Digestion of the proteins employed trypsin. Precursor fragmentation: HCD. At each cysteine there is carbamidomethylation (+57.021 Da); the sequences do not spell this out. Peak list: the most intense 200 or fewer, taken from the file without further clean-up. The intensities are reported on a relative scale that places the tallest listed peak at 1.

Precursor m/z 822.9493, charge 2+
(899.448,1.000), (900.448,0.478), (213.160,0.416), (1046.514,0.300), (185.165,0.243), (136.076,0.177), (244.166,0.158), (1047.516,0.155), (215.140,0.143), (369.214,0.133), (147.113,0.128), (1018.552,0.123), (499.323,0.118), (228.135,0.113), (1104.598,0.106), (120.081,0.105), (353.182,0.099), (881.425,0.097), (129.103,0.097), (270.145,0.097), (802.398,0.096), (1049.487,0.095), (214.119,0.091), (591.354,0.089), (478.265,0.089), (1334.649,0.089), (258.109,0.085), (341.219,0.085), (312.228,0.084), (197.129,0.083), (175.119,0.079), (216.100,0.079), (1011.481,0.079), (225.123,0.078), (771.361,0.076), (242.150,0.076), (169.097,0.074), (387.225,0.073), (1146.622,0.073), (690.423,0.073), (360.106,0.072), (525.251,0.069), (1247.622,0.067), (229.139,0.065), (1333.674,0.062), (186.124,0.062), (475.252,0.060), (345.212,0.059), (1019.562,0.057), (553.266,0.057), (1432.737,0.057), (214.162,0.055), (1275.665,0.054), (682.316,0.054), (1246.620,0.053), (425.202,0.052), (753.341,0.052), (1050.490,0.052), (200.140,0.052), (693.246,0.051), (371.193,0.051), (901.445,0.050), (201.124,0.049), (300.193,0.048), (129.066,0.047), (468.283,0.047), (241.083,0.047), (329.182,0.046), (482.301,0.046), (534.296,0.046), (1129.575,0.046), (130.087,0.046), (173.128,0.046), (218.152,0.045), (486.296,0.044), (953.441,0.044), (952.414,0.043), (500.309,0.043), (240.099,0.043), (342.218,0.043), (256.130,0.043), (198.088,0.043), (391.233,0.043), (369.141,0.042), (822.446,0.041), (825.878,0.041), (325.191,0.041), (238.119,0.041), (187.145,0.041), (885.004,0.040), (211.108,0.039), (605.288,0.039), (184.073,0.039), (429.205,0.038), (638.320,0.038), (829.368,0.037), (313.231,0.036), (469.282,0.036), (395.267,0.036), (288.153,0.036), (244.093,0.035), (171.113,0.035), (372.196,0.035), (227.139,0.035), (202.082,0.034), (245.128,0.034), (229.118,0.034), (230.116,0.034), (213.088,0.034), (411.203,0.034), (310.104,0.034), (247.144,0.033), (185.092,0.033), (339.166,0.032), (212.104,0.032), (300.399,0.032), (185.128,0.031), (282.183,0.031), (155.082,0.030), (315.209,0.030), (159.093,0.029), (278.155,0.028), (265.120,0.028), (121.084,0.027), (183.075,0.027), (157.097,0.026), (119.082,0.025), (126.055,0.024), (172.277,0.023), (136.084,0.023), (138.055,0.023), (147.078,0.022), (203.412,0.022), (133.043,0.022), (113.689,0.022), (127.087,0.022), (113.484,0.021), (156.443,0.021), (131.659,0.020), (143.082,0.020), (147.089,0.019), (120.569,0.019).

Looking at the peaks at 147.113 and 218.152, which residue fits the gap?
Delta = 71.039; match: alanine (A) (residue mass 71.037).

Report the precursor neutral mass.
(m/z − 1.00728) × 2 = 1643.884 Da.

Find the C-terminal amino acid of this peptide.
The residue is lysine (K).

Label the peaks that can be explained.
- 147.113: y1
- 218.152: y2
- 475.252: y4
- 802.398: y7
- 899.448: y8
- 1046.514: y9
- 1246.620: y11
- 1333.674: y12
- 1432.737: y13
- 213.160: b2
- 312.228: b3
- 486.296: b5
- 129.103: y1-18
- 130.087: y1-17
- 200.140: y2-18
- 201.124: y2-17
- 329.182: y3-18
- 881.425: y8-18
- 468.283: b5-18
- 185.165: a2
- 282.183: internal IVS-18
- 300.193: internal IVS
- 387.225: internal IVSS
- 425.202: internal PPTE
- 553.266: internal PPTEQ
- 120.081: imm F
- 121.084: imm F+i
- 214.162: b2+i
- 313.231: b3+i
- 900.448: y8+i
- 901.445: y8+2i
- 1047.516: y9+i
- 1247.622: y11+i

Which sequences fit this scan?
VIVSSLFPPTEQEAK
How sure: almost certain

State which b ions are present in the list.
b2, b3 and b5.

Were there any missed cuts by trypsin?
No, none.

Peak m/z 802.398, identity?
For m/z 802.398, the assignment is y7: the last 7 residues (PTEQEAK), charge 1+.

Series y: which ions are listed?
y1, y2, y4, y7, y8, y9, y11, y12 and y13.